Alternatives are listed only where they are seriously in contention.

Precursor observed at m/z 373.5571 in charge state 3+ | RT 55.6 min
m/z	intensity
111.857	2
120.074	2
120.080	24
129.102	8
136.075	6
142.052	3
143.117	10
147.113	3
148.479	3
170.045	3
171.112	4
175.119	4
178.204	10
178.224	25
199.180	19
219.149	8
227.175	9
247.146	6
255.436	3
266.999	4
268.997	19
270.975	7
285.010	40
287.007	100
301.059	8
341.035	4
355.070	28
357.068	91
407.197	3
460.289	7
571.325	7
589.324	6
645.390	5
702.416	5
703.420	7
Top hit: VFGILEK[+114.0429]AK (confidence 85%)
Formula: C52H87N13O14
Calculated mass: 1117.6495 Da
Precursor error: -0.1 ppm
Intensity explained: 15%
Protein's organism: Homo sapiens
Neutral mass: 1117.649 Da
Residues whose order the peaks leave open: V1-F2, G3-I4, K7-A8
Interpreted peaks: 120.080 is F immonium | 219.149 is a2 | 129.102 is y1-H2O | 460.289 is y3 | 571.325 is y4-H2O | 247.146 is b2 | 589.324 is y4 | 702.416 is y5 | 147.113 is y1

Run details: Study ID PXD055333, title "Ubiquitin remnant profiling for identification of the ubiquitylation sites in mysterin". Sample: Homo sapiens. Sample details: strain: HEK293T; material: cells; genotype: mysterin RING finger mutant (H4014N) overexpression; extract: K-ε-GG ubiquitin remnant peptide enrichment. Enzyme used for proteolysis: trypsin. Instrument = Orbitrap Fusion Lumos; fragmentation = HCD.